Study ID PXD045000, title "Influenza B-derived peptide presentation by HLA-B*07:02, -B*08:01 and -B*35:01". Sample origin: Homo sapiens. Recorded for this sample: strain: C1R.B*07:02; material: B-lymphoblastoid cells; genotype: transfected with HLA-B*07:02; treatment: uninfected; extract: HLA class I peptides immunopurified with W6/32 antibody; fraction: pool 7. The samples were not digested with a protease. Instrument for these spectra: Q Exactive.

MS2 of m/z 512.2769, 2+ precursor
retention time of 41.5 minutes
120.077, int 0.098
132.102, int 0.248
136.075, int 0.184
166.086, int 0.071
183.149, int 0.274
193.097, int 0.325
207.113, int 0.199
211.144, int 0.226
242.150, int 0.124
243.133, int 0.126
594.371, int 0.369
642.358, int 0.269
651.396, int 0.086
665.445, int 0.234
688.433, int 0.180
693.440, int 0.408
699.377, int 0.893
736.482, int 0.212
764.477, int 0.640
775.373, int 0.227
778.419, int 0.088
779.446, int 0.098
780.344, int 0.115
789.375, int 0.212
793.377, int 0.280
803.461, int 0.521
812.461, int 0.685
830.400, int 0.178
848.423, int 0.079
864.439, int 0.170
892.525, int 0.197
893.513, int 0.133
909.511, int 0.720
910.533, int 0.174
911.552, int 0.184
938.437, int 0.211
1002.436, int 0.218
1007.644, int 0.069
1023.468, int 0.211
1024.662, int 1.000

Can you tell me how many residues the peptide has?
9 residues.

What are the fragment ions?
{"y7": 803.461, "a2": 193.097, "b7": 793.377, "y1": 132.102, "b7-H2O": 775.373, "immonium Y": 136.075, "y6": 688.433}

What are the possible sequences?
1) GYDTRVTVL	0.99

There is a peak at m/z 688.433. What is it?
m/z 688.433 is due to y6, that is, the last 6 residues (TRVTVL), charge 1+.

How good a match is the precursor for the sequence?
Expected m/z 512.2771; deviation -0.4 ppm.

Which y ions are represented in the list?
y1, y6 and y7.